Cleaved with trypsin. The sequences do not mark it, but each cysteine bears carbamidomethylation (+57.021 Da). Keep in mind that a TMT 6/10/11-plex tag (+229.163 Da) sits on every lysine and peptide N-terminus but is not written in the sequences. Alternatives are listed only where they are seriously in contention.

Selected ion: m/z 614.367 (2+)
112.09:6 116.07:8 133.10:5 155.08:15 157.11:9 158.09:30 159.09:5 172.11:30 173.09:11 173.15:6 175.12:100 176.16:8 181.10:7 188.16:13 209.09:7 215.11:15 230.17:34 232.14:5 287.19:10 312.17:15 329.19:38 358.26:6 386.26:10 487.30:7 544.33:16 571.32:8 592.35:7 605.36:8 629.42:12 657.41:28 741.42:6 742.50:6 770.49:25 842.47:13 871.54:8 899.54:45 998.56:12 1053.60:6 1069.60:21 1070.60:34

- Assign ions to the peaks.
  112.09: Imm-R-NH3
155.08: PG internal
157.11: y1-H2O
158.09: y1-NH3
175.12: y1
215.11: y2-NH3
230.17: tag ion
232.14: y2
287.19: b1
312.17: y3-NH3
329.19: y3
358.26: a2
386.26: b2
487.30: b3
544.33: b4
571.32: y5
605.36: prec-H2O 2+
629.42: a5
657.41: b5
741.42: y7
742.50: a6
770.49: b6
842.47: y8
871.54: a7
899.54: b7

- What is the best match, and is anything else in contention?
  1) GVTGLIEPGR: confident, 99%